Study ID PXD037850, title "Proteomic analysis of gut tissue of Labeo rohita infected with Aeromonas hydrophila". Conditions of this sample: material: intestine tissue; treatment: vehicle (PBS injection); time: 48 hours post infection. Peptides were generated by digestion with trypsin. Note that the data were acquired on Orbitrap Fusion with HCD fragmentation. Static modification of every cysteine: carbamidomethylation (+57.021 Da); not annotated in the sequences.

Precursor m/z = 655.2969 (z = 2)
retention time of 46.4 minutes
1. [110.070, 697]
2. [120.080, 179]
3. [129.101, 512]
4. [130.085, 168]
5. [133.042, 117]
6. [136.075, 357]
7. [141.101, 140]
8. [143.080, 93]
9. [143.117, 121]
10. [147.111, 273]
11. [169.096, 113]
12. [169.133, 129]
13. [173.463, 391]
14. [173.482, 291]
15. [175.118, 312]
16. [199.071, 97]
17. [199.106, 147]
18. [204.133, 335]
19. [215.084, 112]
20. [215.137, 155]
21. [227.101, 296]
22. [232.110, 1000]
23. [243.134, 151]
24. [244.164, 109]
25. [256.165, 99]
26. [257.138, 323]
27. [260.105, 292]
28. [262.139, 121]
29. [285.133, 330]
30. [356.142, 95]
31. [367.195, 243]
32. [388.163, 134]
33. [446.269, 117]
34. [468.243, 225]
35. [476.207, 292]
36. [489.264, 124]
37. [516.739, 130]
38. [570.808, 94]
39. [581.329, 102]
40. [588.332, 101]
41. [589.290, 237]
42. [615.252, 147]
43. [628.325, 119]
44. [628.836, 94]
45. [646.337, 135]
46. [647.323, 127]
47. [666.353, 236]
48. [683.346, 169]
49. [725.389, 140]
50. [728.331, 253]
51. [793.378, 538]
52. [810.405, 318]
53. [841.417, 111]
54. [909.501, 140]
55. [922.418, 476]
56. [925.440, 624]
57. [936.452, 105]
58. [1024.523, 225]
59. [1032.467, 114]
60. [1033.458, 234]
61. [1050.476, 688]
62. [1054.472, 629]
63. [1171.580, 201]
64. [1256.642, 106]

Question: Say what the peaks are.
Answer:
* 175.118 = y1+ +R
* 476.207 = y4+ +GED
* 589.290 = y5+ +I
* 793.378 = y7+ +GF
* 922.418 = y8+ +E
* 1050.476 = y9+ +Q
* 260.105 = b2+ +CV
* 388.163 = b3+ +Q
* 1032.467 = y9-H2O+
* 1033.458 = y9-NH3+
* 516.739 = y9-H2O++
* 133.042 = a1+
* 232.110 = a2+
* 120.080 = imm(F)

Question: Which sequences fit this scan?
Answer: CVQEGFIGEDR (confidence 0.99)

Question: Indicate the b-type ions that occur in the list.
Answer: b2 and b3.

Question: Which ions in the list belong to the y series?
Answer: y1, y4, y5, y7, y8 and y9.

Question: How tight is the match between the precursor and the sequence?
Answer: The calculated m/z is 655.2957, so the error is +1.8 ppm.